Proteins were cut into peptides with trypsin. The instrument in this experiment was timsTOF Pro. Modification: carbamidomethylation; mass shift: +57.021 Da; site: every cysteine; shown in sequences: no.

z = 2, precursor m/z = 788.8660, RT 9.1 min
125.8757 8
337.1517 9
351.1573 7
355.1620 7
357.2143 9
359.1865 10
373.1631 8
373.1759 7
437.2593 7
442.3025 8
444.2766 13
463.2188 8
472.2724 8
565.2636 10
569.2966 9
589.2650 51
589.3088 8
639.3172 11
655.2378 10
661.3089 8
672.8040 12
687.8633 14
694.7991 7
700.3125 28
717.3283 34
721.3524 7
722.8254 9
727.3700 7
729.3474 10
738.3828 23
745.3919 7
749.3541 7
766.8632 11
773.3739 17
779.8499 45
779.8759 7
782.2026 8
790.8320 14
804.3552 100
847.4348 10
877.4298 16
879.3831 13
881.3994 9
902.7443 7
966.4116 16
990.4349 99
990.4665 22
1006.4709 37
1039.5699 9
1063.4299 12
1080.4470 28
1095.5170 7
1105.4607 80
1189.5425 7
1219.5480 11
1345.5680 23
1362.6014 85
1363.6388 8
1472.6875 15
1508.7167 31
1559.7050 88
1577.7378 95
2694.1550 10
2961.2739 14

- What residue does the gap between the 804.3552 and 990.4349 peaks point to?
  Observed 186.0797, residue mass 186.0793, matched to tryptophan (W).

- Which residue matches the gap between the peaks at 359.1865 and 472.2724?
  Difference 113.0859, in line with leucine or isoleucine (L/I) (residue mass 113.0841).

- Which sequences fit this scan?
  {"TLSGLDWSQENNGR": "99%"}

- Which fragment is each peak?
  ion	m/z
y7	804.36
y8	990.43
y12	1362.60
y9	1105.46
y5	589.27
y6	717.33
y6-NH3	700.31
y12-NH3	1345.57
b7	773.37
a5	444.28
y12-H2O(2+)	672.80
y13-H2O(2+)	729.35
b4	359.19
b6-H2O	569.30
b5	472.27
prec-H2O(2+)	779.88